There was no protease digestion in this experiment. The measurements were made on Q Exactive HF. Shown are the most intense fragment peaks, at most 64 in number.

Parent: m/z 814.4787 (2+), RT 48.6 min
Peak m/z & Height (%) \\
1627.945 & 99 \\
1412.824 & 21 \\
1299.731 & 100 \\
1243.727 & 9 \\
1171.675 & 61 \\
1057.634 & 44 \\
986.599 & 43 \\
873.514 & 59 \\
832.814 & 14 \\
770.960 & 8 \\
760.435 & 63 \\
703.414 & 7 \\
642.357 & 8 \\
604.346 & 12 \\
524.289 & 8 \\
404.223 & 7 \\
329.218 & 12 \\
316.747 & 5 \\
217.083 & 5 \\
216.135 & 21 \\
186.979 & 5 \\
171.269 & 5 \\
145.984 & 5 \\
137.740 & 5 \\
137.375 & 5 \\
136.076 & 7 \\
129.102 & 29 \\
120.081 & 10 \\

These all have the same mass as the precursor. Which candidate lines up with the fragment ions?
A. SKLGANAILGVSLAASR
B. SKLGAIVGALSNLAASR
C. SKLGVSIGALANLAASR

SKLGANAILGVSLAASR, choice A. Matching b and y ions: 14 for A, 7 for B and 6 for C.

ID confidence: confident
Fragment matches:
b2	216.135
b3	329.218
y4	404.223
y6	604.346
b7	642.357
y7	703.414
y8	760.435
y16^2	770.960
y9	873.514
y10	986.599
y11	1057.634
y12	1171.675
y14	1299.731
y15	1412.824
precursor	1627.945